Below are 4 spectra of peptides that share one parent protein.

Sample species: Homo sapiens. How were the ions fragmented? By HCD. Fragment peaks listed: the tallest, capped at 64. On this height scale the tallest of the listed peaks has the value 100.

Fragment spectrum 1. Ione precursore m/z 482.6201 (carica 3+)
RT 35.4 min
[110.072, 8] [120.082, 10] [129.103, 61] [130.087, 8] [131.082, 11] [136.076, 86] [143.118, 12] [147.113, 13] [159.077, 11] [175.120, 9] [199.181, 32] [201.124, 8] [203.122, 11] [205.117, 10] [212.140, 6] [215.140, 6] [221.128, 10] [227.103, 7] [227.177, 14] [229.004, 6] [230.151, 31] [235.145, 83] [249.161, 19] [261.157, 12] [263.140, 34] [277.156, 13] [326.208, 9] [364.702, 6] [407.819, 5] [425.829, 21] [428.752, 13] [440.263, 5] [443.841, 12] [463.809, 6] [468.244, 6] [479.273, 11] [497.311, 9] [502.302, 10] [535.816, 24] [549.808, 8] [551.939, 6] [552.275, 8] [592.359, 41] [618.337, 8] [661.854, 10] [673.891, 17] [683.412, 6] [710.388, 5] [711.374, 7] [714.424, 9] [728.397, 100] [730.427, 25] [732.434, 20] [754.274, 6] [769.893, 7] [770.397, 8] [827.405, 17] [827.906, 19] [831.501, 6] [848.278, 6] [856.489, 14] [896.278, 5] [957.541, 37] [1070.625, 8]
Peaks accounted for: y1-H2O (129.103), y1-NH3 (130.087), y2++ (131.082), imm(Y) (136.076), y1 (147.113), int(II-CO) (199.181), int(TK-H2O) (212.140), int(IT) (215.140), int(PE) (227.103), int(II) (227.177), int(TK) (230.151), a2 (235.145), int(YI-CO) (249.161), y2 (261.157), b2 (263.140), int(YI) (277.156), y6++ (364.702), y7++ (428.752), int(PELQ) (468.244), y8++ (479.273), y4 (502.302), y9++ (535.816), y10++ (592.359), y11++ (673.891), y6-H2O (710.388), y6-NH3 (711.374), y6 (728.397), y7 (856.489), y8 (957.541), y9 (1070.625)
Best hit: VYIITKPELQNK
P(correct): 0.99
Competing matches: n/a

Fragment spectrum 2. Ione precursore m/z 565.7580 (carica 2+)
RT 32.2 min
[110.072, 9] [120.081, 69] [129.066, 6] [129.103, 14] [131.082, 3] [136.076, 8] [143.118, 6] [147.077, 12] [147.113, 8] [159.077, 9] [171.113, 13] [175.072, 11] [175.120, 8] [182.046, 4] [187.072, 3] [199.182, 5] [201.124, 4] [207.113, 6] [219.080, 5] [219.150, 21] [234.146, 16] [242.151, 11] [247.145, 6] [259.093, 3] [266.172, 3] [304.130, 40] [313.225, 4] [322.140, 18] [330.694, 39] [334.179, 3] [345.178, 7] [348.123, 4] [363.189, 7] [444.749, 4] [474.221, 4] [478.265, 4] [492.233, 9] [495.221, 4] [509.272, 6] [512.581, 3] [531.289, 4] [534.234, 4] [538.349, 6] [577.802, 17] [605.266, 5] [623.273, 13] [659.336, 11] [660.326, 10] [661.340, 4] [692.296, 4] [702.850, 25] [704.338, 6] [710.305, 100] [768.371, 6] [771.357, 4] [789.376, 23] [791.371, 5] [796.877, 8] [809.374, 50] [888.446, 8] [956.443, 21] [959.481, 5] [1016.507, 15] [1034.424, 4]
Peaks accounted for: imm(F) (120.081), y1-H2O (129.103), a2 (147.077), y1 (147.113), b2 (175.072), int(SM) (219.080), int(FV-CO) (219.150), y2 (234.146), int(FV) (247.145), int(EE) (259.093), b3-H2O (304.130), b3 (322.140), int(SFV) (334.179), y3-H2O (345.178), int(SME) (348.123), y3 (363.189), y4-H2O (474.221), y4 (492.233), y5-H2O (605.266), y5 (623.273), y6-H2O (692.296), y6 (710.305), y7-H2O (791.371), y7 (809.374), y8 (956.443)
Best hit: SSFVSMEESK
P(correct): 0.99
Competing matches: n/a

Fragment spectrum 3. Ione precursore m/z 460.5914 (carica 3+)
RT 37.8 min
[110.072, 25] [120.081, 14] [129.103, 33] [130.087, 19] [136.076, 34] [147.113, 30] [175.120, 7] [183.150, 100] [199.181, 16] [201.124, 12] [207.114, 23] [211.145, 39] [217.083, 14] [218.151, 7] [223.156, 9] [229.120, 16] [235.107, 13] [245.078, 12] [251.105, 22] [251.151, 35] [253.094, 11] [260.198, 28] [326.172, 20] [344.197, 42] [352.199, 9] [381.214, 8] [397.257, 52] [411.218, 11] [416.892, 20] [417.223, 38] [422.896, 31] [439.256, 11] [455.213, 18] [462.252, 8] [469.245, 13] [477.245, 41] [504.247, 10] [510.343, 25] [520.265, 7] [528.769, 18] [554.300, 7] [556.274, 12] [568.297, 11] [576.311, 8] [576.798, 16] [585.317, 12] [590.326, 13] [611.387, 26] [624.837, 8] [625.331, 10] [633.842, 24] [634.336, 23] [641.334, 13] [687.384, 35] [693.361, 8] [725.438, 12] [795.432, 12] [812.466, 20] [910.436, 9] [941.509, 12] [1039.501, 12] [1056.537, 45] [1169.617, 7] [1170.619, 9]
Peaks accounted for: imm(H) (110.072), y1-H2O (129.103), y1-NH3 (130.087), y1 (147.113), a2 (183.150), int(ID-CO) (201.124), b2 (211.145), int(ES) (217.083), int(IH-CO) (223.156), int(ID) (229.120), int(DE) (245.078), int(IH) (251.151), y2 (260.198), int(PID) (326.172), int(TIH) (352.199), y3 (397.257), y11+++ (422.896), b4 (439.256), int(PIDE) (455.213), y8-H2O++ (462.252), y4 (510.343), y9++ (528.769), b5 (568.297), y10-H2O++ (576.311), y10-NH3++ (576.798), y10++ (585.317), y5 (611.387), y11-H2O++ (624.837), y11-NH3++ (625.331), y11++ (633.842), y6 (725.438), y7-NH3 (795.432), y7 (812.466), y8 (941.509), y9-NH3 (1039.501), y9 (1056.537), y10 (1169.617), y10 isotope (1170.619)
Best hit: LPIDESNTIHLK
P(correct): 0.99
Competing matches: n/a

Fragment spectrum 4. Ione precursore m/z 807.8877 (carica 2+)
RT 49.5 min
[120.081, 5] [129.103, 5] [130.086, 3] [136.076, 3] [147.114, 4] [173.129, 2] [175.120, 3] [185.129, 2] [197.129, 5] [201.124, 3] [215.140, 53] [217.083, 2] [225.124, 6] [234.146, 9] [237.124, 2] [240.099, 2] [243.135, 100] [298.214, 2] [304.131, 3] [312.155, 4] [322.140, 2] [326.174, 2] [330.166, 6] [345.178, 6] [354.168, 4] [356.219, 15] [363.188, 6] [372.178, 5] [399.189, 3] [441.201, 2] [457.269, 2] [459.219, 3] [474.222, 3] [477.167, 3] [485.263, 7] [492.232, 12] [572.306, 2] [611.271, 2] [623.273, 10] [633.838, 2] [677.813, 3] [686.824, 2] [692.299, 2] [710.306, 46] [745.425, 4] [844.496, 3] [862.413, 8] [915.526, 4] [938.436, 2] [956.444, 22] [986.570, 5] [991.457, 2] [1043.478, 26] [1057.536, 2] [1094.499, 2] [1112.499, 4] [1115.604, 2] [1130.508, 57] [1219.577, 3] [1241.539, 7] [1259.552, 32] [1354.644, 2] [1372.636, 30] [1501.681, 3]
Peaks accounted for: imm(F) (120.081), y1-H2O (129.103), y1-NH3 (130.086), y1 (147.114), a2 (215.140), int(ES) (217.083), b2-H2O (225.124), y2 (234.146), b2 (243.135), int(SSF-H2O) (304.131), int(LES-H2O) (312.155), int(SSF) (322.140), int(LES) (330.166), y3-H2O (345.178), int(ELE-H2O) (354.168), b3 (356.219), y3 (363.188), int(ELE) (372.178), a4 (457.269), y4-H2O (474.222), int(SMEE) (477.167), b4 (485.263), y4 (492.232), y5 (623.273), y12-H2O++ (677.813), y12++ (686.824), y6-H2O (692.299), y6 (710.306), y8-H2O (938.436), y8 (956.444), y9 (1043.478), y10-H2O (1112.499), y10 (1130.508), y11-H2O (1241.539), y11 (1259.552), y12 (1372.636), y13 (1501.681)
Best hit: LELESSFVSMEESK
P(correct): 0.99
Competing matches: n/a

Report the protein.
GATOR1 complex protein NPRL2 (NPRL2, Q8WTW4).

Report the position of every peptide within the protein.
VYIITKPELQNK (42-53), LELESSFVSMEESK (112-125), SSFVSMEESK (116-125), LPIDESNTIHLK (147-158).

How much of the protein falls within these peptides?
Covered: 38 of 380 residues = 10%.